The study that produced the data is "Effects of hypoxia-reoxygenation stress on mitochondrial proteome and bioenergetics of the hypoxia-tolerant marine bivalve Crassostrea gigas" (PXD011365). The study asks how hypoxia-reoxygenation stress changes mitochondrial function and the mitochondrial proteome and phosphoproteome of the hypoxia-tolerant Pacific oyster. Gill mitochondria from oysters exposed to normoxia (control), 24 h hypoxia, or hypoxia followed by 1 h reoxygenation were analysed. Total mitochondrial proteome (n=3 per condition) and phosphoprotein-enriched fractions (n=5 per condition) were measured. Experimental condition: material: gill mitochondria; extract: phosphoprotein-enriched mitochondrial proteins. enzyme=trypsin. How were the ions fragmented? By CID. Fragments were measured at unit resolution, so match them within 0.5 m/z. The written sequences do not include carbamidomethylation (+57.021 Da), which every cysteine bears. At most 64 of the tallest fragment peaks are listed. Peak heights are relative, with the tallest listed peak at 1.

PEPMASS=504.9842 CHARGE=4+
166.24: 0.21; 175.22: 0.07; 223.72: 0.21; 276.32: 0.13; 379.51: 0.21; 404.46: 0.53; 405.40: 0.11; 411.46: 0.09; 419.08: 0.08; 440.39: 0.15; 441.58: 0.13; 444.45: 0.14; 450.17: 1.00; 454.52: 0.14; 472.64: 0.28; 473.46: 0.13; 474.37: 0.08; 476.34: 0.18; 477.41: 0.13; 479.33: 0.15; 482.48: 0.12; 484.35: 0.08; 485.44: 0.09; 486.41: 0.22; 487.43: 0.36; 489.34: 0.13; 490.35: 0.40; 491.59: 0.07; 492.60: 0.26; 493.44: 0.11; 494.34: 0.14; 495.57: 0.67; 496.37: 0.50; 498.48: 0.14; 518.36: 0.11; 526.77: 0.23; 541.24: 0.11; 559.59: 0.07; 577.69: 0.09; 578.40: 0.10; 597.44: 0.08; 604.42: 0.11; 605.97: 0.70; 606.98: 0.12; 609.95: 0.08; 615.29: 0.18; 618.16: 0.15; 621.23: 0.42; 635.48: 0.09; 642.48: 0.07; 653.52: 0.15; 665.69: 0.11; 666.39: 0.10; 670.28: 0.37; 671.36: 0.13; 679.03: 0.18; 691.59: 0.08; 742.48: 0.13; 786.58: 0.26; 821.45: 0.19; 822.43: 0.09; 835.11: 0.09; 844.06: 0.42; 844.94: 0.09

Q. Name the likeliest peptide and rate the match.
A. RPGETEPDRGDMTEDRR, confident

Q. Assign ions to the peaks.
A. 175.22: y1, 166.24: y2^2, 490.35: y8^2, 450.17: y11^3, 621.23: y16^3, 440.39: b4, 541.24: b5, 670.28: b6, 605.97: b11^2, 786.58: b14^2, 844.06: b15^2, 404.46: b11^3 or y6^2

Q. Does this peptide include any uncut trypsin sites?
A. It contains 2, located after R9 and R16.

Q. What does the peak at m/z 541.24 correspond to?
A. The peak at m/z 541.24 is the ion b5, which here means the first 5 residues (RPGET), charge 1+.

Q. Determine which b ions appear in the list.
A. b4, b5, b6, b11, b14 and b15.